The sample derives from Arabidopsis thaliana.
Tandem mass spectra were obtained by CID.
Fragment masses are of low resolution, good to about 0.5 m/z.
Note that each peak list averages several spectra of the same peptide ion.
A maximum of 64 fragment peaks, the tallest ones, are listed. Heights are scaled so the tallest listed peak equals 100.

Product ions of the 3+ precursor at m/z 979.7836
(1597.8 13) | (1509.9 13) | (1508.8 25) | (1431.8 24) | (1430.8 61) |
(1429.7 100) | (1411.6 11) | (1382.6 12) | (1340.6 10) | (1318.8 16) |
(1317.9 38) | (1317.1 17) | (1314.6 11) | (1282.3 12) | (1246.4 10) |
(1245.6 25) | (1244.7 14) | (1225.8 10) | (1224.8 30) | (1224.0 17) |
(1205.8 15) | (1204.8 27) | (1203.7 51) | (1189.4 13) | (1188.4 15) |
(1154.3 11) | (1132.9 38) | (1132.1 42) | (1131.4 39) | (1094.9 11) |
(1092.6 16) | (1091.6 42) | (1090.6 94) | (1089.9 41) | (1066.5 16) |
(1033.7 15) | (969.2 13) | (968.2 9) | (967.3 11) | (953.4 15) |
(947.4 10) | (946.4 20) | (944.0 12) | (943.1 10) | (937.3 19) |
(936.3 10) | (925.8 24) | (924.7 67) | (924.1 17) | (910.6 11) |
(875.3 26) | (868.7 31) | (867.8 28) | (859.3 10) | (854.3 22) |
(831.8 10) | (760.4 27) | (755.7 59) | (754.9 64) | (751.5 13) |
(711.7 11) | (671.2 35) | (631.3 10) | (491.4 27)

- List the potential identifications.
  1. [iTRAQ8plex]-ADMEGEETFDPAHLGSADEVVEER (99%)

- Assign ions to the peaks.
  - b10, 1429.7
- y10, 1090.6
- b14^2, 924.7
- y14^2, 754.9
- b10 M+1, 1430.8
- y11, 1203.7
- y10 M+1, 1091.6
- b18^2, 1089.9
- b22^2, 1317.9
- y12^2, 671.2
- b13^2, 867.8
- y11 M+1, 1204.8
- y6, 760.4
- b2, 491.4
- y7, 875.3
- y14, 1508.8
- y8, 946.4
- y22^2, 1224.0
- b7, 1066.5
- y9, 1033.7
- b12, 1597.8
- y14 M+1, 1509.9
- b4, 751.5
- b15-H2O^2, 944.0
- b10-H2O or y13, 1411.6
- b9, 1314.6
- b19^2, 1154.3
- y8 M+1, 947.4
- y12, 1340.6
- y5, 631.3

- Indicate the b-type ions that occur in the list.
  b2, b4, b7, b9, b10, b12, b13, b14, b18, b19 and b22.

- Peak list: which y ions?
  y5, y6, y7, y8, y9, y10, y11, y12, y14 and y22.

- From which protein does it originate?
  T-complex protein 1 subunit alpha (CCT1, P28769), residues 335 to 358.

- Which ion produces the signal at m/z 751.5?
  m/z 751.5 corresponds to b4, i.e. the first 4 residues (ADME), charge 1+.